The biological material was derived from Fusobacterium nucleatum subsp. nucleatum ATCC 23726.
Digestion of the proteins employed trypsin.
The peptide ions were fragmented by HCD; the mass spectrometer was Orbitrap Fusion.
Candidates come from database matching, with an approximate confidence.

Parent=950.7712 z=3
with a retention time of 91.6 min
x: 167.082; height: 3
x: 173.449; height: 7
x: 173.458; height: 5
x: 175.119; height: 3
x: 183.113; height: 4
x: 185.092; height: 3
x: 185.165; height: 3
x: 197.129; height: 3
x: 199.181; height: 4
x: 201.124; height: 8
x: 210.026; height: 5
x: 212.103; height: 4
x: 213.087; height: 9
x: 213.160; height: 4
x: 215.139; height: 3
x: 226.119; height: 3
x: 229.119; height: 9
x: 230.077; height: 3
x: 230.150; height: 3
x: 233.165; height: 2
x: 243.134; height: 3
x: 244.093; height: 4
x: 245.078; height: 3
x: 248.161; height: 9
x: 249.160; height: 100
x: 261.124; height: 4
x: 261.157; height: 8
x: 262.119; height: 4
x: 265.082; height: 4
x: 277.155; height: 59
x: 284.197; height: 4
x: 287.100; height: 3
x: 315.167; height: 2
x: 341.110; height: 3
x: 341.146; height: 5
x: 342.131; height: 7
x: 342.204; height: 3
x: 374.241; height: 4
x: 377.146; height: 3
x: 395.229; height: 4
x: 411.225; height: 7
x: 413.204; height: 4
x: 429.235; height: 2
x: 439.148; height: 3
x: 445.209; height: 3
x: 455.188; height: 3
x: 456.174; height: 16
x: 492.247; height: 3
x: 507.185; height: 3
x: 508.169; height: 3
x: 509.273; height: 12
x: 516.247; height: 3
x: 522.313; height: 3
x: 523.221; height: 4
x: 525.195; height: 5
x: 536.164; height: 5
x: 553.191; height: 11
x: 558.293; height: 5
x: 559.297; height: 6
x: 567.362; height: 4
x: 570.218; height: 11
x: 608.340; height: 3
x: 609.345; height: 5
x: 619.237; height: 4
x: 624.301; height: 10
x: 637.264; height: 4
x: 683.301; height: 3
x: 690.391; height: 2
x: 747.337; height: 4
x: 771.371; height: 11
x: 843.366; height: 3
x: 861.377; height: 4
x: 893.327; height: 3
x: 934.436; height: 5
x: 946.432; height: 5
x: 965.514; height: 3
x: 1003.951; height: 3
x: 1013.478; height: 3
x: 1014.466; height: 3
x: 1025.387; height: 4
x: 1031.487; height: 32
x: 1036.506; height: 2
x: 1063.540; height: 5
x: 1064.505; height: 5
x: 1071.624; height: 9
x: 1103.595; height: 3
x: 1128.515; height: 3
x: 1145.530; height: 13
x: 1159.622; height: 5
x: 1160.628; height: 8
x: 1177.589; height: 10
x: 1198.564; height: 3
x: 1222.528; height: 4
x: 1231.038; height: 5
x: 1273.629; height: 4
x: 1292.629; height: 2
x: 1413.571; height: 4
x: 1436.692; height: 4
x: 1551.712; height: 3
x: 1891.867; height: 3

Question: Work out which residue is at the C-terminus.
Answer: K = lysine.

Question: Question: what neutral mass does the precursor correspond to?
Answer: 2849.292 Da, where the mass equals 3 times (m/z − 1.00728).

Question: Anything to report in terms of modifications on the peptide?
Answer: Nope.

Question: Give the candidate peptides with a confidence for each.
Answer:
  YIIPDENNPNEDYKNPYFDNFTK - 99%

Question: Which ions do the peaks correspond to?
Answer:
mz,ion
185.092,int. PD-28
212.103,int. NP
213.087,int. PD
230.077,int. DN
230.150,y2-18
244.093,int. EN
245.078,int. DE
248.161,y2
249.160,a2
261.124,int. PY
262.119,int. NF
277.155,b2
341.146,int. PNE
342.131,int. PDE
377.146,int. FDN
395.229,y3
455.188,int. ENNP
456.174,int. PDEN
492.247,y4-17
509.273,y4
516.247,y8(2+)
523.221,int. PYFD
570.218,int. PDENN
619.237,int. PNEDY
624.301,y5
637.264,int. PYFDN
747.337,int. PNEDYK
771.371,y6
934.436,y7
946.432,y15(2+)
1013.478,y8-18
1014.466,y8-17
1031.487,y8
1145.530,y9
1222.528,y20-17(2+)
1231.038,y20(2+)
1273.629,y10
1436.692,y11
1551.712,y12
1891.867,y15

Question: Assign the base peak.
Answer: The m/z 249.160 peak is a2, meaning the first 2 residues (YI), charge 1+, minus CO.